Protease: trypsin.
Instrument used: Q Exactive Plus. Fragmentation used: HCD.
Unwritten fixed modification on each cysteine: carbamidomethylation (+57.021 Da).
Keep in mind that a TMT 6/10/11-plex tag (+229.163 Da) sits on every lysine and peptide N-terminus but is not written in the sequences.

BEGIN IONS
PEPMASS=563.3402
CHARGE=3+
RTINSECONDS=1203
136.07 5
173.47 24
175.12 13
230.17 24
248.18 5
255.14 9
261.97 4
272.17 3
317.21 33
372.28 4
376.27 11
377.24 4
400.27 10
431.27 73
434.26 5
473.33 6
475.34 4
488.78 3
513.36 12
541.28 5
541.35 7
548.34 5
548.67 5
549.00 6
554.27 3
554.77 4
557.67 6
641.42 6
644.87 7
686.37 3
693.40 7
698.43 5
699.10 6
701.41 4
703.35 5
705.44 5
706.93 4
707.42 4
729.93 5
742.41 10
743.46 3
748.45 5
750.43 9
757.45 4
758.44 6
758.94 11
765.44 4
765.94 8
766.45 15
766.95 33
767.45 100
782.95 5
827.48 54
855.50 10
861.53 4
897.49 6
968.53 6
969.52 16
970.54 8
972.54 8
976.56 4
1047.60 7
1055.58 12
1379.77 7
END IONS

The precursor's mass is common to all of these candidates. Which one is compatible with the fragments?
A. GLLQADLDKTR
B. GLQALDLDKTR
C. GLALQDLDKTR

A = GLLQADLDKTR. Counting the matched b and y ions gives 17 for A, 14 for B and 14 for C.

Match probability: 99%
Identified fragments:
| m/z | ion |
|---|---|
| 431.27 | y(5)(2+) |
| 827.48 | b(6) |
| 317.21 | y(3)(2+) |
| 230.17 | tag ion |
| 175.12 | y(1) |
| 1055.58 | b(8) |
| 513.36 | b(3) |
| 400.27 | b(2) |
| 644.87 | y(9)(2+) |
| 1047.60 | y(7) |
| 557.67 | p-NH3(3+) |
| 641.42 | b(4) |
| 748.45 | y(4) |
| 706.93 | b(9)(2+) |
| 372.28 | a(2) |
| 976.56 | y(6) |
| 757.45 | b(10)(2+) |
| 861.53 | y(5) |
| 701.41 | y(10)(2+) |
| 488.78 | y(6)(2+) |